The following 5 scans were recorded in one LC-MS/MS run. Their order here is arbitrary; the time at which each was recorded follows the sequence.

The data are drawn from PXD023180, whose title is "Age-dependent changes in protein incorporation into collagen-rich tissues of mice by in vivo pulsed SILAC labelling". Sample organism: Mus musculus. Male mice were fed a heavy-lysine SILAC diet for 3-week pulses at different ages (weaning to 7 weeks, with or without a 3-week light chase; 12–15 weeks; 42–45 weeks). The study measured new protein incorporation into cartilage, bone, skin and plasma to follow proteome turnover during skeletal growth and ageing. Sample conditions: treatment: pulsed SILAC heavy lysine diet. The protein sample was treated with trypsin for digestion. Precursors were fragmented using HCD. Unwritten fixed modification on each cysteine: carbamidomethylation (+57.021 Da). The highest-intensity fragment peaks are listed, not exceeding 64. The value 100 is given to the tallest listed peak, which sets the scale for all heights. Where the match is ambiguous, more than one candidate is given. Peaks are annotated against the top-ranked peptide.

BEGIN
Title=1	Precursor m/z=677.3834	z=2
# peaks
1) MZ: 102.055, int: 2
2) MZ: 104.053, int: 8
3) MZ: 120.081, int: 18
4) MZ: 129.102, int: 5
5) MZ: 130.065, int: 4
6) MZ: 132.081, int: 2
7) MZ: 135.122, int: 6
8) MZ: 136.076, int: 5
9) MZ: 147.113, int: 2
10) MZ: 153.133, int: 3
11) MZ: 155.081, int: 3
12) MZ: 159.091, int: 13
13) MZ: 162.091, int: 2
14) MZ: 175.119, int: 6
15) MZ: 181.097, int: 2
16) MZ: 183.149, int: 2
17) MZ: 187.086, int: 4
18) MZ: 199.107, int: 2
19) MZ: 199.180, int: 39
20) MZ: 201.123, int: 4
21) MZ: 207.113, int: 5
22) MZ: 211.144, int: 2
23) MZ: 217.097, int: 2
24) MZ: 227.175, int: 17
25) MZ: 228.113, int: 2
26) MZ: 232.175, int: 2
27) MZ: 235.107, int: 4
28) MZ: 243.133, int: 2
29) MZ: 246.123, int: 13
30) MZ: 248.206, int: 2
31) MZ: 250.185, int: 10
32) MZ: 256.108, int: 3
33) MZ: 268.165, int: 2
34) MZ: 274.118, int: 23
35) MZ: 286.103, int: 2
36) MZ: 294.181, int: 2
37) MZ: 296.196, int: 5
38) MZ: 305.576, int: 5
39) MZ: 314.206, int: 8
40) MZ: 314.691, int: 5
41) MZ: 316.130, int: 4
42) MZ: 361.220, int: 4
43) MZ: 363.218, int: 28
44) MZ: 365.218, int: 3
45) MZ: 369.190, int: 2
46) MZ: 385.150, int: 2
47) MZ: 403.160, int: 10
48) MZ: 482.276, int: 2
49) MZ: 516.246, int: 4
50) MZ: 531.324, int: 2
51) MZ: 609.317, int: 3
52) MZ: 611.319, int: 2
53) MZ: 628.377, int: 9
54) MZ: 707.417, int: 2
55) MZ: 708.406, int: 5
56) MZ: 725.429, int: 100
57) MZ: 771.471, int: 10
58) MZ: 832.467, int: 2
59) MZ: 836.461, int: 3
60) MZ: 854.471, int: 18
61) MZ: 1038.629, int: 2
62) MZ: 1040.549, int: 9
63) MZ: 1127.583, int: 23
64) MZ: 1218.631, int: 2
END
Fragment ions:
  175.119 y1 +R
  361.220 y3 +SV
  531.324 y5 +AV
  628.377 y6 +P
  314.691 y6 2+
  725.429 y7 +P
  363.218 y7 2+
  854.471 y8 +E
  1040.549 y9 +W
  1127.583 y10 +S
  227.175 b2 +LI
  314.206 b3 +S
  707.417 y7-H2O
  708.406 y7-NH3
  836.461 y8-H2O
  296.196 b3-H2O
  482.276 b4-H2O
  611.319 b5-H2O
  199.180 a2
  201.123 internal IS
  246.123 internal SW-CO
  256.108 internal SW-H2O
  268.165 internal PAV
  274.118 internal SW
  316.130 internal WE
  365.218 internal PPAV
  385.150 internal SWE-H2O
  403.160 internal SWE
  516.246 internal ISWE
  102.055 imm E
  159.091 imm W
Plausible peptides:
#1 LISWEPPAVSVR (very high)
Retention time: 51.3 min

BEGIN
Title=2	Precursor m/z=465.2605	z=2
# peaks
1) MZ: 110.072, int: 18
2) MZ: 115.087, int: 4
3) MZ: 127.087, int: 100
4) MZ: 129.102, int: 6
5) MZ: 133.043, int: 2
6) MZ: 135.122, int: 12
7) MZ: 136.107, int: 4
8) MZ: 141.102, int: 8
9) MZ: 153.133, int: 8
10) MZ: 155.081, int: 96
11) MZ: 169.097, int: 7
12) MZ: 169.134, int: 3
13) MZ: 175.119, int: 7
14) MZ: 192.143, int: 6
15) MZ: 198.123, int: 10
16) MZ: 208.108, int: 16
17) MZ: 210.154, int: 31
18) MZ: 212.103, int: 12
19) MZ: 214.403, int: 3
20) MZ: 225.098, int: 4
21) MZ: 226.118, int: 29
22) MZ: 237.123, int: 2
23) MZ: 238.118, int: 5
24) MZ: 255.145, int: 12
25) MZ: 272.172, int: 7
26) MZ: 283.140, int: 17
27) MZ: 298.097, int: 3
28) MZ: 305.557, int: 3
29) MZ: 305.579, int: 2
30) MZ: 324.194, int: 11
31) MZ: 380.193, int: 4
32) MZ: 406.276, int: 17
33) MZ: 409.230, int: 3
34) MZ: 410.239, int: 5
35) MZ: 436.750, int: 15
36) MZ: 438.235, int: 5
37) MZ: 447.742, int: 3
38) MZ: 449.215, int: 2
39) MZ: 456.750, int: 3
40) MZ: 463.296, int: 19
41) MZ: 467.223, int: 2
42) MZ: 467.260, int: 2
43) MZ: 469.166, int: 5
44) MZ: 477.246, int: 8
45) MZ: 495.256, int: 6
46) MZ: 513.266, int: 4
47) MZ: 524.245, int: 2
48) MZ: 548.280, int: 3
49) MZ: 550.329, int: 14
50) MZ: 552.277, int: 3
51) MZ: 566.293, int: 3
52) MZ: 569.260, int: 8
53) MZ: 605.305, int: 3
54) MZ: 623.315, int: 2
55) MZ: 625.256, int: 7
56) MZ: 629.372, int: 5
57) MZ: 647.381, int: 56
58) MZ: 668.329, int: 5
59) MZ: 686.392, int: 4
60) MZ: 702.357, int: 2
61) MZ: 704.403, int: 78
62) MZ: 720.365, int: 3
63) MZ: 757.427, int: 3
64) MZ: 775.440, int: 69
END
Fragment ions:
  153.133 y1 +K[Label:13C(6)]
  210.154 y2 +G
  406.276 y4 +PV
  463.296 y5 +G
  550.329 y6 +S
  647.381 y7 +P
  324.194 y7 2+
  704.403 y8 +G
  775.440 y9 +A
  436.750 y10 2+ +P
  155.081 b2 +GP
  226.118 b3 +A
  283.140 b4 +G
  380.193 b5 +P
  467.223 b6 +S
  524.245 b7 +G
  720.365 b9 +PV
  135.122 y1-H2O
  136.107 y1-NH3
  192.143 y2-H2O
  629.372 y7-H2O
  686.392 y8-H2O
  757.427 y9-H2O
  208.108 b3-H2O
  449.215 b6-H2O
  702.357 b9-H2O
  127.087 a2
  198.123 a3
  255.145 a4
  456.750 precursor-NH3 2+
  141.102 internal PA-CO
  169.097 internal PA
  438.235 internal PSGPV
  495.256 internal PSGPVG
Plausible peptides:
#1 GPAGPSGPVGK[Label:13C(6)] (very high)
Retention time: 22.6 min

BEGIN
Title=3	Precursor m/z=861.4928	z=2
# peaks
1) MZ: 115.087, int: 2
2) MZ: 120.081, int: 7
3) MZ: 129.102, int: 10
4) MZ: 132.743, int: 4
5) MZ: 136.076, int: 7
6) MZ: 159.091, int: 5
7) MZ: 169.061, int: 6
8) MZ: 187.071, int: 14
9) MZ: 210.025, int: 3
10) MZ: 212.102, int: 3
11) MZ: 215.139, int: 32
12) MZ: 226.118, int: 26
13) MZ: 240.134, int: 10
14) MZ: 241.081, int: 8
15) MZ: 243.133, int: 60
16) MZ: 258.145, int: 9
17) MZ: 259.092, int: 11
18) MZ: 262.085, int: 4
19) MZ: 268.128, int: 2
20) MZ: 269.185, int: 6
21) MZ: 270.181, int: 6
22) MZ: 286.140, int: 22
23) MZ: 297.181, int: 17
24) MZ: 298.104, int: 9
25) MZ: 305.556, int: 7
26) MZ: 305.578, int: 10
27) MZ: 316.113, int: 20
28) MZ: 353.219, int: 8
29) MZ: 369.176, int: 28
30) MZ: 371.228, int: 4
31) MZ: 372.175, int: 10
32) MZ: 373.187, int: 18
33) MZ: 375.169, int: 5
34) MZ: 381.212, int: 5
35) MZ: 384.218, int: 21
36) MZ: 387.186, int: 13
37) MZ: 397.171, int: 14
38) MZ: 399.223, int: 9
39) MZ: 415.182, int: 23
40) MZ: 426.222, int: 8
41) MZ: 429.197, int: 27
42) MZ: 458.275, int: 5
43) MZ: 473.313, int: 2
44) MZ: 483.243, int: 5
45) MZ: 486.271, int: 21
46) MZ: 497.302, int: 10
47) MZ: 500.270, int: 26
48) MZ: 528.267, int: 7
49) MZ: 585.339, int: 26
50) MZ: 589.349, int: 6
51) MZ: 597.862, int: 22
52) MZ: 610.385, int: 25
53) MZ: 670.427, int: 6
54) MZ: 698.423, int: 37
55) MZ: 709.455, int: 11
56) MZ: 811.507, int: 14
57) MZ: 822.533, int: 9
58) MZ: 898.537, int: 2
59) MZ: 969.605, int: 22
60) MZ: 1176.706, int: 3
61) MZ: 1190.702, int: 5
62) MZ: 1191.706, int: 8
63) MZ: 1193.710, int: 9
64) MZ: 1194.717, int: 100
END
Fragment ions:
  384.218 y4
  497.302 y5 +I
  610.385 y6 +L
  709.455 y7 +V
  822.533 y8 +L
  969.605 y9 +F
  1194.717 y11 +PQ
  597.862 y11 2+
  243.133 b2 +IE
  372.175 b3 +E
  429.197 b4 +G
  528.267 b5 +V
  1176.706 y11-H2O
  589.349 y11-NH3 2+
  215.139 a2
  500.270 a5
  169.061 internal EG-H2O
  187.071 internal EG
  226.118 internal PQ
  241.081 internal EE-H2O
  259.092 internal EE
  268.128 internal EGV-H2O
  286.140 internal EGV
  298.104 internal EEG-H2O
  316.113 internal EEG
  373.187 internal PQF
  415.182 internal EEGV
  473.313 internal FLVL
  486.271 internal PQFL
  585.339 internal PQFLV
  698.423 internal PQFLVL
  120.081 imm F
Plausible peptides:
#1 IEEGVPQFLVLISSGK[Label:13C(6)] (very high)
Retention time: 67.9 min

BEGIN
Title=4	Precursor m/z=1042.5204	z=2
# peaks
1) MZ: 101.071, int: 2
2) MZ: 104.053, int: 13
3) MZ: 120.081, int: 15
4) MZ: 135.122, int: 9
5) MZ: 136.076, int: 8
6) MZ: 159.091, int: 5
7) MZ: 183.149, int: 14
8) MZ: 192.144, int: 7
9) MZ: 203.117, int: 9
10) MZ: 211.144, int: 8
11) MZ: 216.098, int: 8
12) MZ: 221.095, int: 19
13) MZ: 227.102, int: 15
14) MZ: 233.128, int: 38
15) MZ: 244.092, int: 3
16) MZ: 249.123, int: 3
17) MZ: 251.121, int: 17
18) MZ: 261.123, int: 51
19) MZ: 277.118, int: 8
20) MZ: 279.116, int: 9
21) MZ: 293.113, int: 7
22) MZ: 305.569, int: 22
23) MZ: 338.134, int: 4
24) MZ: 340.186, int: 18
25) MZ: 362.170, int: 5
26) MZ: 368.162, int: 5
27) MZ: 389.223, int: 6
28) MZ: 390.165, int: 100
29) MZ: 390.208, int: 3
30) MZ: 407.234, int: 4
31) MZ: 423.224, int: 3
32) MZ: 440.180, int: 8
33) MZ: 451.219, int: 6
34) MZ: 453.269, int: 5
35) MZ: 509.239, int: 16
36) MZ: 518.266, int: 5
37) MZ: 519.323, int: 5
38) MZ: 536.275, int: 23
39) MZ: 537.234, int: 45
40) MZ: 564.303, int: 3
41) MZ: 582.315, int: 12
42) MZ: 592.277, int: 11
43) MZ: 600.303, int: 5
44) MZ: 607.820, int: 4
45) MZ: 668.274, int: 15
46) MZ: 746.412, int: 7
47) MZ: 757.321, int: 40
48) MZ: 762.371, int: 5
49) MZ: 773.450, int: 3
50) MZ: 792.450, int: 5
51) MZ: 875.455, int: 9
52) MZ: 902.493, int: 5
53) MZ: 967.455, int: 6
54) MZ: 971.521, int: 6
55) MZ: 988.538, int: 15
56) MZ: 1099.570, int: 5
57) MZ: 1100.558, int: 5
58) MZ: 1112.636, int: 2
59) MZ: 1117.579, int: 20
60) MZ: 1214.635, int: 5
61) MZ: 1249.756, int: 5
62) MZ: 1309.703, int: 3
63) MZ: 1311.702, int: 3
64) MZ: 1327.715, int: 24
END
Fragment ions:
  221.095 y2 +MA
  368.162 y3 +F
  757.321 y6 +PYE
  967.455 y8 +PI
  216.098 b2 +TN
  407.234 b4 +GK[Label:13C(6)]
  536.275 b5 +E
  762.371 b7 +PE
  875.455 b8 +L
  988.538 b9 +L
  1117.579 b10 +E
  1214.635 b11 +P
  607.820 b11 2+
  1327.715 b12 +I
  389.223 b4-H2O
  390.208 b4-NH3
  518.266 b5-H2O
  971.521 b9-NH3
  1099.570 b10-H2O
  1100.558 b10-NH3
  1309.703 b12-H2O
  340.186 internal PEL
  390.165 internal PYE
  440.180 internal YEF
  453.269 internal PELL
  537.234 internal PYEF
  582.315 internal PELLE
  600.303 internal PIPYE
  668.274 internal PYEFM
  104.053 imm M
  120.081 imm F
  136.076 imm Y
Plausible peptides:
#1 TNGK[Label:13C(6)]EPELLEPIPYEFMA (very high)
Retention time: 64.3 min

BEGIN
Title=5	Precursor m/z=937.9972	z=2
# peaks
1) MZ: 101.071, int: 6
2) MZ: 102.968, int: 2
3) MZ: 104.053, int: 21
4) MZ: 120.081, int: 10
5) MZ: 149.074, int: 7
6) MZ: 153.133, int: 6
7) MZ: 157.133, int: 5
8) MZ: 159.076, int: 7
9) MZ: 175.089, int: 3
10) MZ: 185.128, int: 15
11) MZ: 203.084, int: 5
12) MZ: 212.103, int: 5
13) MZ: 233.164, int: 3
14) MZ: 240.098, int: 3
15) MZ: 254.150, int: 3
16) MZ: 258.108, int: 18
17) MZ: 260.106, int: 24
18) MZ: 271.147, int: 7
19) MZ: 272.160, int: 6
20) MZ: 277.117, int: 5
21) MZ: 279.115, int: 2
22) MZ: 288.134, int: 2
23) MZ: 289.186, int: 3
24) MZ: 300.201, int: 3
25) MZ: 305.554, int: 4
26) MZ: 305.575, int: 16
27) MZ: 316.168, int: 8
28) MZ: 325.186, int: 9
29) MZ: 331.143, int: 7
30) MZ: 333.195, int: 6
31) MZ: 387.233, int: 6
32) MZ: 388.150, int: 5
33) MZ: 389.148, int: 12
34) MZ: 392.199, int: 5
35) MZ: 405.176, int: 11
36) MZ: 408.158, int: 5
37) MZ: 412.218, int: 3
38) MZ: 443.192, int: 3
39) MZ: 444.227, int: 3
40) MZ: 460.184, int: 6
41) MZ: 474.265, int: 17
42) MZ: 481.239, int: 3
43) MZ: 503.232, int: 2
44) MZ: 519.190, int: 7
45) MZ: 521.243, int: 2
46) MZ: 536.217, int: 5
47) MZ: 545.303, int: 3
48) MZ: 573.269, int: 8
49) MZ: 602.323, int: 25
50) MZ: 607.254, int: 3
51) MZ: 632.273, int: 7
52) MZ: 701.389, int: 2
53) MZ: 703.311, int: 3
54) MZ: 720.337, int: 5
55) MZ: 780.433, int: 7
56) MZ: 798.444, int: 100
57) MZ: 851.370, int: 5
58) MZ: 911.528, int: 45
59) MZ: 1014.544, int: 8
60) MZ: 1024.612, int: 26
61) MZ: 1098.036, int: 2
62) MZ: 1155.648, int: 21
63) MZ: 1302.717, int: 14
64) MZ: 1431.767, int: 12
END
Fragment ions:
  153.133 y1 +K[Label:13C(6)]
  300.201 y2 +F
  387.233 y3 +S
  474.265 y4 +S
  545.303 y5 +A
  602.323 y6 +G
  701.389 y7 +V
  798.444 y8 +P
  911.528 y9 +L
  1024.612 y10 +I
  1155.648 y11 +M
  1302.717 y12 +F
  1431.767 y13 +E
  185.128 b2 +LA
  316.168 b3 +M
  444.227 b4 +Q
  573.269 b5 +E
  720.337 b6 +F
  851.370 b7 +M
  780.433 y8-H2O
  703.311 b6-NH3
  157.133 a2
  159.076 internal AS
  175.089 internal AM-CO
  203.084 internal AM
  240.098 internal QE-H2O
  254.150 internal PVG
  258.108 internal QE
  260.106 internal MQ
  277.117 internal EF
  279.115 internal FM
  325.186 internal PVGA
  331.143 internal AMQ
  389.148 internal MQE
  392.199 internal FMI
  405.176 internal QEF
  408.158 internal EFM
  412.218 internal PVGAS
  460.184 internal AMQE
  521.243 internal EFMI
  536.217 internal MQEF
  101.071 imm Q
  104.053 imm M
  120.081 imm F
Plausible peptides:
#1 LAMQEFMILPVGASSFK[Label:13C(6)] (very high)
Retention time: 67.2 min